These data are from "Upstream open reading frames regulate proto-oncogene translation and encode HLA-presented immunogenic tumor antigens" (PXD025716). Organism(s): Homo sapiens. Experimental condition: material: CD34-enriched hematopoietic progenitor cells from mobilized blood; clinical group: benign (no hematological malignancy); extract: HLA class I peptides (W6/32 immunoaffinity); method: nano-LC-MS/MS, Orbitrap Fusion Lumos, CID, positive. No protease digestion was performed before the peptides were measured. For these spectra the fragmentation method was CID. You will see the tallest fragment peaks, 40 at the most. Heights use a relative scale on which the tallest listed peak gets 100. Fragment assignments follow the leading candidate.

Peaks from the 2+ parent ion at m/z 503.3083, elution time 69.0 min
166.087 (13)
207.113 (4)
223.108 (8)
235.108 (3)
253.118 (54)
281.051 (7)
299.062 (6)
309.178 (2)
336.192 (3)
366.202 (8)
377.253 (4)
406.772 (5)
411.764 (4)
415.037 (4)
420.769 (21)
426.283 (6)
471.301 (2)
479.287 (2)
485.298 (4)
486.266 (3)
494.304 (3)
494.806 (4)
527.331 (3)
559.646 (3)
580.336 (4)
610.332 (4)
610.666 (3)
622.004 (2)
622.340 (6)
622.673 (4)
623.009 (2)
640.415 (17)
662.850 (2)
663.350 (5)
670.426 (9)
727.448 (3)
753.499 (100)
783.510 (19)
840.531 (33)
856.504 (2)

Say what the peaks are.
y1 at 166.09, y2 at 253.12, y3 at 366.20, y4 at 479.29, y5 at 580.34, b4 at 426.28, b5 at 527.33, b6 at 640.42, b7 at 753.50, b7++ at 377.25, b8 at 840.53, b8++ at 420.77, y2-H2O at 235.11, b8-H2O++ at 411.76, parent-H2O++ at 494.30, parent-H2O++ iso1 at 494.81

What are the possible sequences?
GRIVTLISF
Match probability: 0.99

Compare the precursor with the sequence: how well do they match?
Error in ppm: +0.2 (calculated m/z 503.3082).

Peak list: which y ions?
y1, y2, y3, y4 and y5.

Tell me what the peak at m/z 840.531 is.
For m/z 840.531, the assignment is b8: the first 8 residues (GRIVTLIS), charge 1+.